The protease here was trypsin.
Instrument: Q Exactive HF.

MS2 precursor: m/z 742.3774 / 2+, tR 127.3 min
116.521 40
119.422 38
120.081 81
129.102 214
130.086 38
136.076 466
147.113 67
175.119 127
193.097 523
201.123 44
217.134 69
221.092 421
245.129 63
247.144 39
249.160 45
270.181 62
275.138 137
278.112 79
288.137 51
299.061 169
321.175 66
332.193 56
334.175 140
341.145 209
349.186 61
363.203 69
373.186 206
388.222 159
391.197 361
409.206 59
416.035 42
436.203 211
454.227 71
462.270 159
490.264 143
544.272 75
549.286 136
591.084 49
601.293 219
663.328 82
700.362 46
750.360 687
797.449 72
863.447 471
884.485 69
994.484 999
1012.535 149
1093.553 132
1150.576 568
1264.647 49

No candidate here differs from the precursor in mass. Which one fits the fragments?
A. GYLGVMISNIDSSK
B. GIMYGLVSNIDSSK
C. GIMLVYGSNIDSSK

(A)

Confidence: near certain, 99%
Fragment matches: 147.113 (y1) | 321.175 (y3) | 436.203 (y4) | 549.286 (y5) | 663.328 (y6) | 750.360 (y7) | 863.447 (y8) | 994.484 (y9) | 1093.553 (y10) | 1150.576 (y11) | 221.092 (b2) | 334.175 (b3) | 391.197 (b4) | 490.264 (b5) | 129.102 (y1-H2O) | 130.086 (y1-NH3) | 373.186 (b4-H2O) | 193.097 (a2) | 363.203 (a4) | 462.270 (a5) | 201.123 (int IS) | 270.181 (int LGV) | 288.137 (int GVM) | 136.076 (Y immonium)